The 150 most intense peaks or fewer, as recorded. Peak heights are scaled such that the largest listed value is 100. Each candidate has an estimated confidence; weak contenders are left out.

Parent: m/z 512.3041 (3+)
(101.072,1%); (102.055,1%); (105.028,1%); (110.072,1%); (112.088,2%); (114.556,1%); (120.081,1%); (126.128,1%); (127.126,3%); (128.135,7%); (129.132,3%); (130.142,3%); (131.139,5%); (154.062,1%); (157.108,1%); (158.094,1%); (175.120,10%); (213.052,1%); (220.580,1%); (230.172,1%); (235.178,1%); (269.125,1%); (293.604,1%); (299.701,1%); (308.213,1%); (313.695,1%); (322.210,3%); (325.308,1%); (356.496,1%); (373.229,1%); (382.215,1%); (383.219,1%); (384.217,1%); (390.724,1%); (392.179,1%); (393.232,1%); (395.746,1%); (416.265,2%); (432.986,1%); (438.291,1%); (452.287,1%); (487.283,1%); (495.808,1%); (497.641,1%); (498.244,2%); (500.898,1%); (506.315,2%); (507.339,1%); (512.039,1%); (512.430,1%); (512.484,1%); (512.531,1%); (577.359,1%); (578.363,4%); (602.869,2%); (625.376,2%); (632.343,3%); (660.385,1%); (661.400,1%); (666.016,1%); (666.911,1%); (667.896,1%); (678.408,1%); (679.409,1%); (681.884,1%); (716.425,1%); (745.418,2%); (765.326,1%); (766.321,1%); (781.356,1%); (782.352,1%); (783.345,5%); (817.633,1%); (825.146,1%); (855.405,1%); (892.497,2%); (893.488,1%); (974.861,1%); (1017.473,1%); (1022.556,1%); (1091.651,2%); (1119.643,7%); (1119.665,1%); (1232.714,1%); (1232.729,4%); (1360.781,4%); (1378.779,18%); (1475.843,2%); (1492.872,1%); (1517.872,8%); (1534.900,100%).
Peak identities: y1 +R at 175.12; y3 +LQ at 416.27; y5 +SE at 632.34; y6 +L at 745.42; y7 +F at 892.50; b3 2+ +RK[+229.1629]E at 322.21; b4 2+ +F at 395.75; b5 2+ +L at 452.29; b6 2+ +S at 495.81; b7 +E at 1119.64; b8 +L at 1232.73; b9 +Q at 1360.78; y1-H2O at 157.11; y1-NH3 at 158.09; b3-NH3 2+ at 313.70; b6-NH3 2+ at 487.28; a7 at 1091.65; p at 1534.90; Imm-Q at 101.07; Imm-E at 102.06; Imm-R-NH3 at 112.09; Imm-F at 120.08; whole tag at 230.17; tag reporter at 126.13; tag reporter at 127.13; tag reporter at 128.14; tag reporter at 129.13; tag reporter at 130.14; tag reporter at 131.14
Best hit: RK[+229.1629]EFLSELQR, probability 99%
Modified residues: a TMT 6/10/11-plex tag on K2
Molecular formula: C65[13C]4H116N19[15N]O19
Calculated monoisotopic mass: 1533.8830 Da
Intensity explained: 67%
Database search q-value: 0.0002
Precursor neutral mass: 1533.890 Da

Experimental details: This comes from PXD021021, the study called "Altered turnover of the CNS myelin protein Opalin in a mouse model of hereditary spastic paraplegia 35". Sample organism: Mus musculus. Peptides were generated by digestion with trypsin. The data come from LTQ Orbitrap Velos. These are deconvoluted peaks, so an ion of higher charge, the precursor included, can appear at its 1+ m/z.